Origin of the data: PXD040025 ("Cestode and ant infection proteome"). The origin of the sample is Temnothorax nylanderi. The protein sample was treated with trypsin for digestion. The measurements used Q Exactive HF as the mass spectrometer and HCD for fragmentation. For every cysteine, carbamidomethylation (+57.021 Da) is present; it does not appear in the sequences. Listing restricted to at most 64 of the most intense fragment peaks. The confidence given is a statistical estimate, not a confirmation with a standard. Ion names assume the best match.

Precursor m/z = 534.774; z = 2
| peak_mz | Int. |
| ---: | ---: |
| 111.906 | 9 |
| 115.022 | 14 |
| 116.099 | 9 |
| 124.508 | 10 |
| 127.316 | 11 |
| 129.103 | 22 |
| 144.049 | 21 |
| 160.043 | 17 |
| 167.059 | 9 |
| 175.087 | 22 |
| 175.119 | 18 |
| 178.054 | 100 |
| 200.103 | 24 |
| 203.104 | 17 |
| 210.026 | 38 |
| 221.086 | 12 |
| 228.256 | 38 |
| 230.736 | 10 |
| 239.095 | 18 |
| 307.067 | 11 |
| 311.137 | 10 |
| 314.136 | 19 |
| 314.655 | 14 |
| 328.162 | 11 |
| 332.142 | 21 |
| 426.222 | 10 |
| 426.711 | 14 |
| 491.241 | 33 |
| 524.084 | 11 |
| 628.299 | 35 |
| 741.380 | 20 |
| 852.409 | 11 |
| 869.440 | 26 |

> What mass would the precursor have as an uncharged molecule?
With 1.00728 as the proton mass, (m/z − 1.00728) × 2 = 1067.533 Da.

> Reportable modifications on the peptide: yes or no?
No modifications to list.

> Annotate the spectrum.
175.119 is y1, 491.241 is y4, 628.299 is y5, 314.655 is y5++, 741.380 is y6, 869.440 is y7, 200.103 is b2, 328.162 is b3, 852.409 is y7-NH3, 426.711 is y7-NH3++, 311.137 is b3-NH3

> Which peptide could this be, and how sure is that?
AQQLHGVCR
Match confidence: 99%
Could also be: none in contention